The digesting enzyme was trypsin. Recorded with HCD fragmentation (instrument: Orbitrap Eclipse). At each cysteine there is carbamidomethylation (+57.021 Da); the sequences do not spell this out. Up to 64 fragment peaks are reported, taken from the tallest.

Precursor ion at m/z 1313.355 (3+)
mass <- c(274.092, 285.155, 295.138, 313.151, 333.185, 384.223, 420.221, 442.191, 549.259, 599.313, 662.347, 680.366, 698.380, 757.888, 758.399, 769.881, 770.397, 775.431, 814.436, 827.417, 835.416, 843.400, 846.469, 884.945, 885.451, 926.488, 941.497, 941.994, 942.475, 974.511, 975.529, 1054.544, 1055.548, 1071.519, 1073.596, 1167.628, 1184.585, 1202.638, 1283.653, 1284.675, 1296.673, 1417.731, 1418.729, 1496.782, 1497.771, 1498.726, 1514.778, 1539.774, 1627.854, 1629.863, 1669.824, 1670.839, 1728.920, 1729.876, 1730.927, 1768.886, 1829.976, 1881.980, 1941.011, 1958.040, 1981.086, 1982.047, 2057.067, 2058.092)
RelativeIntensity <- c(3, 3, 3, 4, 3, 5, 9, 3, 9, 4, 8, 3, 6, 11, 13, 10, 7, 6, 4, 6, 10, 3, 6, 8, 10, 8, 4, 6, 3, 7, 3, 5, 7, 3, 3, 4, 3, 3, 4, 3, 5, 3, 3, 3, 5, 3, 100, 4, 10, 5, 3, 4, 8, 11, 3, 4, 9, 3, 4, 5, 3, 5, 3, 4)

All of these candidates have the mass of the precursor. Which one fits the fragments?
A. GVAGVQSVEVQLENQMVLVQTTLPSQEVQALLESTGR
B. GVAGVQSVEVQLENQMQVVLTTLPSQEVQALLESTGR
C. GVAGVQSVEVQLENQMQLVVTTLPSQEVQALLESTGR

Selected: A, GVAGVQSVEVQLENQMVLVQTTLPSQEVQALLESTGR.

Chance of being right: 0.99
Peaks accounted for: b4 (285.155), internal-PSQ-H2O (295.138), internal-PSQ (313.151), y3 (333.185), b5 (384.223), y4 (420.221), internal-PSQE (442.191), y5 (549.259), b7 (599.313), y6 (662.347), b8-H2O (680.366), b8 (698.380), y14^2+ (757.888), y7-NH3 (758.399), y7 (775.431), y15^2+ (814.436), b9 (827.417), y8 (846.469), b10 (926.488), y9 (974.511), b11 (1054.544), y10 (1073.596), b12 (1167.628), y11 (1202.638), b13 (1296.673), y13 (1417.731), y13 iso1 (1418.729), y14-H2O (1496.782), y14-NH3 (1497.771), y14 (1514.778), y15 (1627.854), b16 (1669.824), b16 iso1 (1670.839), y16 (1728.920), b17 (1768.886), y17 (1829.976), b18 (1881.980), y36^2+ (1941.011), y18 (1958.040), y19 (2057.067)